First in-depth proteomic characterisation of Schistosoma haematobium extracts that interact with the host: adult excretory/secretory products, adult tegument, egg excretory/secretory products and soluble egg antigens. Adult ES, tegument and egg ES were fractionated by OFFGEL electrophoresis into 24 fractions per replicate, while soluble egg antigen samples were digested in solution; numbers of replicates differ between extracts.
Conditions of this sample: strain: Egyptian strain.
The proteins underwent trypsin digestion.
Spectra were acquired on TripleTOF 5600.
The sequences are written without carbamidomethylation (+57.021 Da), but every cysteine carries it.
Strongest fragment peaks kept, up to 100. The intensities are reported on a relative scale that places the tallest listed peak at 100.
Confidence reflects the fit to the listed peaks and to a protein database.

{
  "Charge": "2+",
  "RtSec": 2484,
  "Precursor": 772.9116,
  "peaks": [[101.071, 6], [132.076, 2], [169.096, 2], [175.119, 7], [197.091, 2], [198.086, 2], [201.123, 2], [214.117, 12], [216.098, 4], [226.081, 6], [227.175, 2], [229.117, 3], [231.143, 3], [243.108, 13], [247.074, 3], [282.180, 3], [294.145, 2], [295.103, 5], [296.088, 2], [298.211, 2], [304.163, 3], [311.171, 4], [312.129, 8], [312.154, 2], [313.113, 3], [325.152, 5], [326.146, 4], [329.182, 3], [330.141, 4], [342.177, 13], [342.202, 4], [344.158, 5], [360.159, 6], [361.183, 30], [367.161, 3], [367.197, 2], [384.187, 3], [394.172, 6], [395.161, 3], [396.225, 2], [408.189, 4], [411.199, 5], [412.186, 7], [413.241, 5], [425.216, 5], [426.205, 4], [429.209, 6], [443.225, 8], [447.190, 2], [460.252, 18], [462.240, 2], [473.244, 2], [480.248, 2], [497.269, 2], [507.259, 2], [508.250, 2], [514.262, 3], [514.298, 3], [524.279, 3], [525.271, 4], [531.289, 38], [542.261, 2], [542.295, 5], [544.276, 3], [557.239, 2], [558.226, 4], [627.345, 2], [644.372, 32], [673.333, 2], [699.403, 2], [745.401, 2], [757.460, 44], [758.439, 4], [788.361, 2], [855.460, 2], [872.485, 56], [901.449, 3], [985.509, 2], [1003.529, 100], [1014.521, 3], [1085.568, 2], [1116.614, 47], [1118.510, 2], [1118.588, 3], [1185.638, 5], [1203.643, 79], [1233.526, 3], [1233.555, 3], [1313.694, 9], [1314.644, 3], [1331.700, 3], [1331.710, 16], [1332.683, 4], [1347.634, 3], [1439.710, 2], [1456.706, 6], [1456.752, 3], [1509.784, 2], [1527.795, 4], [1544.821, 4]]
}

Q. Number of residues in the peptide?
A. Residue count: 14.

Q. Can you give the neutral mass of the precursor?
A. It is 1543.809 Da, since (m/z − 1.00728) × 2 gives that value.

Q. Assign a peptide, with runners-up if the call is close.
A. VNQSLMDLLAVGER
How sure: very strong

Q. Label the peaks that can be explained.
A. 1003.53 [y9+], 1203.64 [y11+], 872.49 [y8+], 1116.61 [y10+], 757.46 [y7+], 531.29 [y5+], 644.37 [y6+], 361.18 [y3+], 460.25 [y4+], 342.18 [b3+], 243.11 [internal NQ], 214.12 [b2+], 1313.69 [y12-H2O+], 312.13 [internal NQS-H2O], 443.23 [y4-NH3+], 175.12 [y1+], 412.19 [b4-NH3+], 429.21 [b4+], 360.16 [internal LMD], 101.07 [Imm-Q], 344.16 [y3-NH3+], 411.20 [b4-H2O+], 542.30 [b5+], 413.24 [internal DLLA], 325.15 [b3-NH3+], 1185.64 [y11-H2O+], 525.27 [b5-NH3+], 311.17 [internal QSL-H2O], 330.14 [internal NQS], 1544.82 [p+], 342.20 [internal DLL], 216.10 [internal QS], 329.18 [internal QSL], 1331.70 [y12+], 514.26 [y5-NH3+], 304.16 [y2+], 524.28 [b5-H2O+], 514.30 [a5+], 229.12 [internal DL], 901.45 [b8+], 247.07 [internal MD], 1014.52 [b9+], 473.24 [internal LMDL], 197.09 [b2-NH3+], 198.09 [internal QS-H2O], 201.12 [internal SL], 1085.57 [b10+], 855.46 [y8-NH3+], 788.36 [b7+], 298.21 [internal LLA], 673.33 [b6+], 227.18 [internal LL], 627.35 [y6-NH3+], 447.19 [internal SLMD], 985.51 [y9-H2O+]

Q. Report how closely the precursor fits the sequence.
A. Using the theoretical m/z of 772.9087, one obtains an error of +3.8 ppm.

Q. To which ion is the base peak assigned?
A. The ion y9+ accounts for m/z 1003.529: the last 9 residues (MDLLAVGER), charge 1+.